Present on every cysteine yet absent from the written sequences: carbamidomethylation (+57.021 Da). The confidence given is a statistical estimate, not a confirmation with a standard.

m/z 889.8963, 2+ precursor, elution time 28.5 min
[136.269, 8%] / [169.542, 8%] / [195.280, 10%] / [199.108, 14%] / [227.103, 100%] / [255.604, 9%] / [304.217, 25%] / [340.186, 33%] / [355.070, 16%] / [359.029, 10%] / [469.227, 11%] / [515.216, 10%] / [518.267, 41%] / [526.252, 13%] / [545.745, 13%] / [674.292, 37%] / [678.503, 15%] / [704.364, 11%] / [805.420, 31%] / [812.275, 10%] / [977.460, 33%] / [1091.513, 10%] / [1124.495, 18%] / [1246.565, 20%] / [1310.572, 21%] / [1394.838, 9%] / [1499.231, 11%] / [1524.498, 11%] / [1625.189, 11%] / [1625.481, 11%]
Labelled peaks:
y5+	518.267
y7+	704.364
y8+	805.420
y10+	977.460
y11+	1124.495
y13+	1310.572
b2+	227.103
b3+	340.186
b4+	469.227
b5+	526.252
y13-CH4SO+	1246.565
a2+	199.108
Leading candidate: (+26)-AEIEGEM(ox)GDTSVGSQAR
Estimated confidence: very likely, 85%
Not ruled out: something else [long shot, 15%]
Calculated monoisotopic mass: 1777.7789 Da | Mass error: -0.5 ppm | Explained intensity: 60% | Cleavages seen: 9 of 16 | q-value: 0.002 | Protein: Protein RecA (recA, P74737) | Residues: 155-171 | Organism: Synechocystis sp. | Observed mass: 1777.778 Da

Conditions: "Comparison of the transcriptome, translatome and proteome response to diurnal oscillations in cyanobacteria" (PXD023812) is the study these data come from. This one is from Synechocystis sp. PCC 6803 substr. GT-I. Bead-beating lysis in 8 M urea/TEAB, DTT/CAA reduction-alkylation, Lys-C then trypsin digestion, C18 Sep-Pak cleanup; nanoLC on 50 cm C18 column, 90 min gradient, Q Exactive HF data-dependent Top 8 acquisition. Recorded for this sample: strain: PCC 6803 substrain GT-I; material: cells; medium: BG-11; setting: turbidostat photobioreactor, artificial day-night light regime, 7% CO2. Peptides were produced with trypsin as the protease. Instrument = Q Exactive HF; fragmentation = HCD.